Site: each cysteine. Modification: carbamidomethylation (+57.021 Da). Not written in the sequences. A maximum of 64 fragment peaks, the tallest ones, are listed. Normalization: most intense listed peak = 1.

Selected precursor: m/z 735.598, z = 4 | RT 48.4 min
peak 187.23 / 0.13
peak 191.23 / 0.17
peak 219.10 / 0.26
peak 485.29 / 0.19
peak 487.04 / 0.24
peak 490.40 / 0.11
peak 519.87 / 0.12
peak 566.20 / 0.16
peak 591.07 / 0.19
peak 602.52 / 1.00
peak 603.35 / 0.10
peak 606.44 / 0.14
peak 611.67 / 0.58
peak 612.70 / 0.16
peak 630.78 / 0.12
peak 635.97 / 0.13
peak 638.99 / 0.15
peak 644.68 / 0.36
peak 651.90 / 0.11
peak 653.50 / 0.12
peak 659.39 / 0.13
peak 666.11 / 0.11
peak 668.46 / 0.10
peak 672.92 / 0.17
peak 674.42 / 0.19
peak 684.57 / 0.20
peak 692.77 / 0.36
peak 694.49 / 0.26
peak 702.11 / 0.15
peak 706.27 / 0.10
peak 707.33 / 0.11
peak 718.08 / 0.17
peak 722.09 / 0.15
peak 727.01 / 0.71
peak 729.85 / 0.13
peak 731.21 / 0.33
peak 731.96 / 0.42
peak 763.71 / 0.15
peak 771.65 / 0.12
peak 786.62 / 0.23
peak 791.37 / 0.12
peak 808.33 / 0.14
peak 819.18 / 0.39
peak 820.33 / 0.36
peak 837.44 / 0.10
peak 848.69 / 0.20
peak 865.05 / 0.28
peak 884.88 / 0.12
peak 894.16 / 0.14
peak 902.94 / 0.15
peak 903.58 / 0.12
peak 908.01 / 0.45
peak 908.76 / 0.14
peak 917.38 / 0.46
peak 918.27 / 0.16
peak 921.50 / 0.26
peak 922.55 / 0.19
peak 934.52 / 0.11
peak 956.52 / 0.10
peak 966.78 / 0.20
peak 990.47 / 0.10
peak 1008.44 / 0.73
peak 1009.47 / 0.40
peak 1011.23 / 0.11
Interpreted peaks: y6 = 706.27, y8 +GG = 820.33, y9 +T = 921.50, y10 +S = 1008.44, y22+++ = 819.18, b2 +AF = 219.10, b4 +EH = 485.29, b14++ = 848.69, b15++ +H = 917.38, b15+++ = 611.67, b16++ +V = 966.78, b16+++ = 644.68, y24+++ or b15-H2O++ = 908.01, y9 isotope = 922.55, y10 isotope = 1009.47
Ranked matches:
  AFEHVFEHLDRLNSHVSTGGSEGEER, probability 0.99
PTMs: none; Molecular formula: C125H187N39O44; Theoretical neutral mass: 2938.3594 Da; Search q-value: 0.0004; Organism: Methylorubrum extorquens; Precursor neutral mass: 2938.363 Da; Order not fixed by the main ion series: A1-F2, E3-H4, V5-S14, S21-R26

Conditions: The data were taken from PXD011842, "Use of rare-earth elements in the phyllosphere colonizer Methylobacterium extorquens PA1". The sample under study is from Methylorubrum extorquens PA1. Experimental condition: strain: PA1; material: bacterial cells; setting: in planta (Arabidopsis thaliana phyllosphere). Digest: trypsin. How were the spectra acquired? On Orbitrap Fusion, using HCD. Low-resolution MS/MS; allow 0.5 m/z on fragment masses.